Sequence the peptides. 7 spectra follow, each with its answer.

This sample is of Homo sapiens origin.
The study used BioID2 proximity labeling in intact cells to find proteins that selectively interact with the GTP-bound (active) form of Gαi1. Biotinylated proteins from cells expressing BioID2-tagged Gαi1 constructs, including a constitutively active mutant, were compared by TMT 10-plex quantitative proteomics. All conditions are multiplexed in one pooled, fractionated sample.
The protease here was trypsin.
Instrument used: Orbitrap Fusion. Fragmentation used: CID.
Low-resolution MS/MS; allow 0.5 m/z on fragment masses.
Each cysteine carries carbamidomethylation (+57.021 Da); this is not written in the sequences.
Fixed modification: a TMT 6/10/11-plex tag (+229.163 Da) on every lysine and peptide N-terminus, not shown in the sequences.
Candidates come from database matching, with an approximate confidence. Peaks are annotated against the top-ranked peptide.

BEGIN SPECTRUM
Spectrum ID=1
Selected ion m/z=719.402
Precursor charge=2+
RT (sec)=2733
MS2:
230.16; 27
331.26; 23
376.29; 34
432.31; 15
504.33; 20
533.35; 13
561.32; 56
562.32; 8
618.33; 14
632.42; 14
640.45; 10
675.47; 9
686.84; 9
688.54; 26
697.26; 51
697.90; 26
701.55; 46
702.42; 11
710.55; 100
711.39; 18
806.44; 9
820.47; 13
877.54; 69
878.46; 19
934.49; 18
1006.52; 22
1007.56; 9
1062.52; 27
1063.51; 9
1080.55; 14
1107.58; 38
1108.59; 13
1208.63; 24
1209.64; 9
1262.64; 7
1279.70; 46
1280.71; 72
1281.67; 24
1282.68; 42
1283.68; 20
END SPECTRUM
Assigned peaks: y1 = 376.29; y2 = 504.33; y3 = 632.42; y5 = 820.47; y6 = 877.54; y7 = 1006.52; y8 = 1107.58; b1 = 331.26; b2 = 432.31; b3 = 561.32; b4 = 618.33; b6 = 806.44; b7 = 934.49; b8 = 1062.52; a3 = 533.35; p-H2O 2+ = 710.55; b3 13C = 562.32; y6 13C = 878.46; y7 13C = 1007.56; b8 13C = 1063.51; y8 13C = 1108.59
Likeliest peptide: TTEGTSQQK - secure
Formula: C54[13C]8H106N14[15N]2O22 | From protein: Mis18-binding protein 1 (MIS18BP1, Q6P0N0) | Order not shown by the fragments: T5-S6

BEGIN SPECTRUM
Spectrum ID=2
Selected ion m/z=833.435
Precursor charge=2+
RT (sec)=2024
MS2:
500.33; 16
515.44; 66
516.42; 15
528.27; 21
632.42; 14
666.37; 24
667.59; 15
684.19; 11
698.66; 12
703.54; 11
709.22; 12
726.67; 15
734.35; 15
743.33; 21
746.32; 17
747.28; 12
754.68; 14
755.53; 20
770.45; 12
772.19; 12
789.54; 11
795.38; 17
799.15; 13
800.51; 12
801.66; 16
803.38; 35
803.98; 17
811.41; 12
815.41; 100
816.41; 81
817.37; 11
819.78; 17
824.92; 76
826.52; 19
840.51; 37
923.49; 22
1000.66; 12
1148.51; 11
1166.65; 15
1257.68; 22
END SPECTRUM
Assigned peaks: y6 = 666.37; y7 = 795.38; y8 = 923.49; y10 = 1166.65; b2 = 500.33; b4 = 743.33; b6 = 1000.66; b9 = 1257.68; y10-H2O = 1148.51; p-H2O 2+ = 824.92
Likeliest peptide: NRNEQESAVHPR - secure
Formula: C65[13C]4H113N24[15N]O23 | From protein: Drebrin-like protein (DBNL, Q9UJU6) | Order not shown by the fragments: N1-R2, N3-E4, S7-V9, H10-R12

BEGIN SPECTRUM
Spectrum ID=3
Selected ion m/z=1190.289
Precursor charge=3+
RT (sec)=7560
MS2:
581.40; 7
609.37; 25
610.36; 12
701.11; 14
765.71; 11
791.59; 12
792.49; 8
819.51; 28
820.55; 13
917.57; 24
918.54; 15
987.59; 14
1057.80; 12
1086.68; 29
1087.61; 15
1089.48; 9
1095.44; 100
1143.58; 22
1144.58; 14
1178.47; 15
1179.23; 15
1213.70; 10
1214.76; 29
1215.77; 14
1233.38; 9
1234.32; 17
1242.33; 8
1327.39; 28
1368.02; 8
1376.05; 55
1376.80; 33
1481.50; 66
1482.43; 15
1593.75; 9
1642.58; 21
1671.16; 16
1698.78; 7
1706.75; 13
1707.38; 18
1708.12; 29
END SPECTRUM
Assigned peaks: y3 = 610.36; y6 = 917.57; y8 = 1143.58; y10 2+ = 701.11; y16 2+ = 1057.80; y19 2+ = 1178.47; y20 2+ = 1242.33; y22 2+ = 1327.39; y23 2+ = 1376.05; y27 2+ = 1593.75; b4 = 609.37; b6 = 819.51; b8 = 987.59; b9 = 1086.68; b10 = 1214.76; b21 2+ = 1213.70; a4 = 581.40; b6 13C = 820.55; y6 13C = 918.54; b9 13C = 1087.61; y8 13C = 1144.58; b10 13C = 1215.77
Likeliest peptide: GPPQPLPAVQPSGPINMEETRPEGSYFSK - probable
Formula: C154[13C]8H252N38[15N]2O48S | From protein: PALM2-AKAP2 fusion protein (PALM2AKAP2, Q9Y2D5) | Order not shown by the fragments: G1-P2, P3-Q4, P5-L6, P11-G13, P14-E19, T20-R21, P22-E23, G24-Y26, F27-K29

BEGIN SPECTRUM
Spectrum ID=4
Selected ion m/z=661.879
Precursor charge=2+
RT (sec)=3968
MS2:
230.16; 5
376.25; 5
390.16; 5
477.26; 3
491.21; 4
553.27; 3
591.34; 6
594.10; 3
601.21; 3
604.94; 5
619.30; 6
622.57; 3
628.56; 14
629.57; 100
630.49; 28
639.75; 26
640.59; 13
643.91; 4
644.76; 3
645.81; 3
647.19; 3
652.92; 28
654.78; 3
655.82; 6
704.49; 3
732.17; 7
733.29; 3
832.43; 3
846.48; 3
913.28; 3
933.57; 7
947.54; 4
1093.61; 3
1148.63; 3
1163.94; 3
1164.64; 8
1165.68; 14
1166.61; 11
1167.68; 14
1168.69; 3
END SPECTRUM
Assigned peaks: y1 = 376.25; y2 = 477.26; y4 = 704.49; y5 = 832.43; y6 = 933.57; b1 = 390.16; b2 = 491.21; b3 = 619.30; b5 = 846.48; b6 = 947.54; b3-H2O = 601.21; p-H2O 2+ = 652.92
Likeliest peptide: CTQLNTK - secure
Formula: C50[13C]8H101N13[15N]2O17S | From protein: BRCA1-associated protein (BRAP, Q7Z569) | Order not shown by the fragments: L4-N5

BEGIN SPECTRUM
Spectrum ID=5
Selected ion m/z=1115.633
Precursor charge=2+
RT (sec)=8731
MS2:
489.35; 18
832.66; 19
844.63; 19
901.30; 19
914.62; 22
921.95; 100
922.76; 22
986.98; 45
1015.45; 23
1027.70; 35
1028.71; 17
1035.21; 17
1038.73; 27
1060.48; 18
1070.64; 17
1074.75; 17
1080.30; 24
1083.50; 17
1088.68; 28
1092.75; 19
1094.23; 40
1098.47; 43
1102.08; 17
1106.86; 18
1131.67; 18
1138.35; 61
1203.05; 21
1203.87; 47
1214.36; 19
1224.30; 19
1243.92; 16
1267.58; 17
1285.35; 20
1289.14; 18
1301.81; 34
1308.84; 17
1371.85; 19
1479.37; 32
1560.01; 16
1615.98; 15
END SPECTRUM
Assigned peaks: y2 = 489.35; y8 = 1203.87; y12 = 1615.98; b6 = 914.62; b7 = 1027.70; p-H2O 2+ = 1106.86; b7 13C = 1028.71
Likeliest peptide: QQEVEAITLELEELK - probable
Formula: C93[13C]8H170N20[15N]2O33 | From protein: Structural maintenance of chromosomes protein 2 (SMC2, O95347) | Order not shown by the fragments: Q1-E3, V4-A6, T8-E13, L14-K15

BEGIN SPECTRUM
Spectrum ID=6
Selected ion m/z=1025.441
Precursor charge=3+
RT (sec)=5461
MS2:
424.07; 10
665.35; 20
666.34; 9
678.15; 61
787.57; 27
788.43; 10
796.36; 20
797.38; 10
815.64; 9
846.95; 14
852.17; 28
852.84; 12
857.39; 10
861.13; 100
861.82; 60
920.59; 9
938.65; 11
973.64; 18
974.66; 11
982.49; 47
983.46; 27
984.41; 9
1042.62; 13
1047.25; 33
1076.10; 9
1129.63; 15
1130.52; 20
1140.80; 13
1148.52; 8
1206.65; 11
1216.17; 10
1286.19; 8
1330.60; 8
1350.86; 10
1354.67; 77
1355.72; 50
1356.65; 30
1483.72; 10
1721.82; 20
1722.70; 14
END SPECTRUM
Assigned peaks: y3 = 665.35; y6 = 982.49; y7 = 1129.63; y10 = 1354.67; y10 2+ = 678.15; y11 = 1483.72; b2 = 424.07; b5 = 857.39; b7 = 1042.62; b9 = 1330.60; b12 2+ = 861.13; b15 2+ = 973.64; b16 2+ = 1047.25; b11-H2O 2+ = 787.57; b12-H2O 2+ = 852.17; y4 or b11 2+ = 796.36; y3 13C = 666.34; y6 13C = 983.46; y10 13C = 1355.72
Likeliest peptide: GHCLCGQCQCTEPGAFGEMCEK - probable
Formula: C118[13C]8H198N34[15N]2O41S6 | From protein: Integrin beta-5 (ITGB5, P18084) | Order not shown by the fragments: G1-H2, C3-C5, G6-Q7, C8-Q9, C10-T11, P13-A15, G17-M19, C20-K22

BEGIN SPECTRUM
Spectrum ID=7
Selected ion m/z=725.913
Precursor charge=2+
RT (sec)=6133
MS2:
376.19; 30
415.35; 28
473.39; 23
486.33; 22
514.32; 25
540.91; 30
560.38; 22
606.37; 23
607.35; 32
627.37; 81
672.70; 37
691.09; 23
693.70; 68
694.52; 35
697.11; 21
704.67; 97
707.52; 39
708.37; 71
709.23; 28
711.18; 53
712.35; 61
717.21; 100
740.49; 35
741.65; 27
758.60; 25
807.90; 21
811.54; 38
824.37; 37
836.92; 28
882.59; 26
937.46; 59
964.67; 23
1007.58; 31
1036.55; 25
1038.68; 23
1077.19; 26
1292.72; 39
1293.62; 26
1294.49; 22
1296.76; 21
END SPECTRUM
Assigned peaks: y7 = 711.18; y8 = 824.37; y9 = 937.46; y10 = 1036.55; b2 = 415.35; b3 = 514.32; b4 = 627.37; b5 = 740.49; b6 = 811.54; b7 = 882.59; b9-H2O = 1038.68; a3 = 486.33; p-H2O 2+ = 717.21
Likeliest peptide: GQVLIAASSYGR - secure
Formula: C61[13C]4H108N17[15N]O19 | Order not shown by the fragments: G1-Q2, S8-R12